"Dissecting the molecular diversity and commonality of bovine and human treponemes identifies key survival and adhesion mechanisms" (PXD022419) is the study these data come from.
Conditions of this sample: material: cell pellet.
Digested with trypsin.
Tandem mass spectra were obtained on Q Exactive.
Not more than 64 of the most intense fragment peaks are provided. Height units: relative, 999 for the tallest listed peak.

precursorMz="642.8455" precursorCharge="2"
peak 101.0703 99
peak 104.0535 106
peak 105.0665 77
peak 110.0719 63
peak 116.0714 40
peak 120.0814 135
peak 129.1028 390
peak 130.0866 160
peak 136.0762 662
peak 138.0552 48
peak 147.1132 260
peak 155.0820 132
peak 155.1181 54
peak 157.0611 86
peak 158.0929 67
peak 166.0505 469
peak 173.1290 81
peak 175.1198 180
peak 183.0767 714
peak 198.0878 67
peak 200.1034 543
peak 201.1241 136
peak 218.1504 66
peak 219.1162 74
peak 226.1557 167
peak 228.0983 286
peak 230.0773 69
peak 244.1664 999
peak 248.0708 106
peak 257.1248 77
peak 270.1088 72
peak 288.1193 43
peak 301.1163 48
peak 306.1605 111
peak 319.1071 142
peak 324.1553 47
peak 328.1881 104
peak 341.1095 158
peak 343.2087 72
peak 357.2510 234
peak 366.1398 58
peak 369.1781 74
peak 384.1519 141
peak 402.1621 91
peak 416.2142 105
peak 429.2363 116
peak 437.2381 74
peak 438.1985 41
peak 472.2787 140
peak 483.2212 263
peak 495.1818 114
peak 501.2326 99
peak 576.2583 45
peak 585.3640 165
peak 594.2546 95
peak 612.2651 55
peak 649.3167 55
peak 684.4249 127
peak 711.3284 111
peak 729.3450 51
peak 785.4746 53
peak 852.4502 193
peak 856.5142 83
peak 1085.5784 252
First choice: AQGGDATVIDLPK (99%)
Modified residues: none | Molecular formula: C55H93N15O20 | Monoisotopic mass: 1283.6721 Da | Error: +3.4 ppm | Share of listed intensity explained: 49% | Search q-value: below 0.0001 | Precursor neutral mass: 1283.676 Da | Order not shown by the fragments: A1-Q2, G4-D5
Explained peaks:
* 147.1132 = y1
* 244.1664 = y2
* 357.2510 = y3
* 472.2787 = y4
* 585.3640 = y5
* 684.4249 = y6
* 785.4746 = y7
* 856.5142 = y8
* 1085.5784 = y11
* 200.1034 = b2
* 257.1248 = b3
* 129.1028 = y1-H2O
* 130.0866 = y1-NH3
* 226.1557 = y2-H2O
* 183.0767 = b2-NH3
* 230.0773 = int. GGD
* 270.1088 = int. DAT-H2O
* 288.1193 = int. DAT
* 301.1163 = int. GGDA
* 328.1881 = int. VID
* 429.2363 = int. TVID
* 101.0703 = imm Q